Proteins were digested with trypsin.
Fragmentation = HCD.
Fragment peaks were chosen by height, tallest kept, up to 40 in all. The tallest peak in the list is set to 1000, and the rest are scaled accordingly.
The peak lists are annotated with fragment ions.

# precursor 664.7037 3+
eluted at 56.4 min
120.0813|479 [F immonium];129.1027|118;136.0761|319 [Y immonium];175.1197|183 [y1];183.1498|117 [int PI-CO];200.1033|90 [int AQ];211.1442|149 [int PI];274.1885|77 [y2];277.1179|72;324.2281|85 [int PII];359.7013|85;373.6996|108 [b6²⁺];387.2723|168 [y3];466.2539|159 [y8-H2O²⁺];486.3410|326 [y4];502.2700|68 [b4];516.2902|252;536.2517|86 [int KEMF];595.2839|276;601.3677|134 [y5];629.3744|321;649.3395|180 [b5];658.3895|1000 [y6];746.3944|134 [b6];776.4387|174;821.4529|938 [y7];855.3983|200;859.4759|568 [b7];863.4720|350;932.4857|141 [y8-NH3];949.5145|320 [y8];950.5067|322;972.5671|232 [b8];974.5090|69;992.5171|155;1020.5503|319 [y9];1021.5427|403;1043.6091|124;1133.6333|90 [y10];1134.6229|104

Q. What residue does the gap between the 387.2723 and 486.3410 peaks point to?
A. The spacing comes out at 99.0687. That corresponds to valine (V), residue mass 99.0684.

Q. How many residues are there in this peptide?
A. The peptide has 17 residues.

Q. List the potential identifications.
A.
1. LKEMFPIIAQYGDVLVR [very strong]

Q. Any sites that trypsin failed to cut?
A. 1 skipped, after K2.

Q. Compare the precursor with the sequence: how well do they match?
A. The deviation from the calculated m/z of 664.7044 is -1.1 ppm.

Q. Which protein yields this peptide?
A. Cytochrome P450 3A5 (CYP3A5, P20815), residues 142 to 158.